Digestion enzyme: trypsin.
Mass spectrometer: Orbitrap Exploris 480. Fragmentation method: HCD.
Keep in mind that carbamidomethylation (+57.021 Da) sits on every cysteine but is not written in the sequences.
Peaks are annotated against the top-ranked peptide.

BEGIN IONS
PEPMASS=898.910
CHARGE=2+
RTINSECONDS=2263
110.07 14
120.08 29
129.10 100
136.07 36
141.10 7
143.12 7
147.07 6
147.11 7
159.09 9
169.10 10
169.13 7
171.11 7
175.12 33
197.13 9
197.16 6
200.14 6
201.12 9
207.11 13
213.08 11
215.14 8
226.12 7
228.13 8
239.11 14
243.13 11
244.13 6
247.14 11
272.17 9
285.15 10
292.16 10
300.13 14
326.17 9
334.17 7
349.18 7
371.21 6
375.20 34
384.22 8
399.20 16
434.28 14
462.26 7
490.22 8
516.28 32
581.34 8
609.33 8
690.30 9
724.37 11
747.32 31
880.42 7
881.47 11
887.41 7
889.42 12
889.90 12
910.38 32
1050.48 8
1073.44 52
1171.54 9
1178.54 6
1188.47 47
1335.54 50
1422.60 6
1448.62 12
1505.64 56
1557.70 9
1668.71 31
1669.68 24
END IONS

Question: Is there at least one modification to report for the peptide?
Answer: No reportable modification.

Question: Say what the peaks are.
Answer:
175.12	y1
375.20	y3
490.22	y4
690.30	y6
747.32	y7
910.38	y8
1073.44	y9
1188.47	y10
1335.54	y11
1448.62	y12
1505.64	y13
1668.71	y14
292.16	b2
349.18	b3
462.26	b4
609.33	b5
724.37	b6
887.41	b7
1050.48	b8
1178.54	b10
1422.60	b12
434.28	a4
581.34	a5
889.90	precursor-H2O²⁺
143.12	internal GL-CO
171.11	internal GL
334.17	internal YGL
120.08	imm F
136.07	imm Y

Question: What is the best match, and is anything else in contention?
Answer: {"KYGLFDYYGAEDAER": "99%"}

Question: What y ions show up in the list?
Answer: y1, y3, y4, y6, y7, y8, y9, y10, y11, y12, y13 and y14.

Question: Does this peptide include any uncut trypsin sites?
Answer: 1 skipped, after K1.

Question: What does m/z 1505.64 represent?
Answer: m/z 1505.64 represents y13, namely the last 13 residues (GLFDYYGAEDAER), charge 1+.

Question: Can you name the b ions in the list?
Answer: b2, b3, b4, b5, b6, b7, b8, b10 and b12.